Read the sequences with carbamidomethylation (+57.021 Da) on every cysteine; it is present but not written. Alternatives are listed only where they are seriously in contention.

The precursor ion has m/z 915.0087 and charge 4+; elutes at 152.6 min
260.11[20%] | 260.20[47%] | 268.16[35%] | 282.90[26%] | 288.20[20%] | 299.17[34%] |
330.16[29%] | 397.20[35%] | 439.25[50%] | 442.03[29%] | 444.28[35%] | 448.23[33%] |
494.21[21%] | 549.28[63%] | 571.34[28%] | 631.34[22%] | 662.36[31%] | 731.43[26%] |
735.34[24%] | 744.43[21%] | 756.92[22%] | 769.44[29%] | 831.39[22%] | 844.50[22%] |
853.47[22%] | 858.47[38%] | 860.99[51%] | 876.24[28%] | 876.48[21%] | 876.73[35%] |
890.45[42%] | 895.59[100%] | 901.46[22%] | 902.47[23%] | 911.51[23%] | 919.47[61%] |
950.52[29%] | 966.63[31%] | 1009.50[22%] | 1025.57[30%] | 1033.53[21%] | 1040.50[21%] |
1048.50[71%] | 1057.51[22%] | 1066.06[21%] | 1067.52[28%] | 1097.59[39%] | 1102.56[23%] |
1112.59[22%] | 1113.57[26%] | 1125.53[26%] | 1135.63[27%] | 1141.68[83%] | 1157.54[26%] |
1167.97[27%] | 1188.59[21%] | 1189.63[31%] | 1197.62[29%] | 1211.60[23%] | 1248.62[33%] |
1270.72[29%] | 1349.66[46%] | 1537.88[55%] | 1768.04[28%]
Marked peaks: [(260.20, "y(2) +LK"), (895.59, "y(8)"), (966.63, "y(9) +A"), (1097.59, "y(30)+++"), (1102.56, "b(21)-NH3++")]
Best hit: GVPLLDTLDLTDNKLSELPADVFSHAPLVNLVLK
Assignment confidence: uncertain, 60%

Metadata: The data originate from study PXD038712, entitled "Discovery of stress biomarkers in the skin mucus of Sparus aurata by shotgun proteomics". The sample was obtained from Sparus aurata. Cleavage enzyme: trypsin. The mass spectrometer was Q Exactive.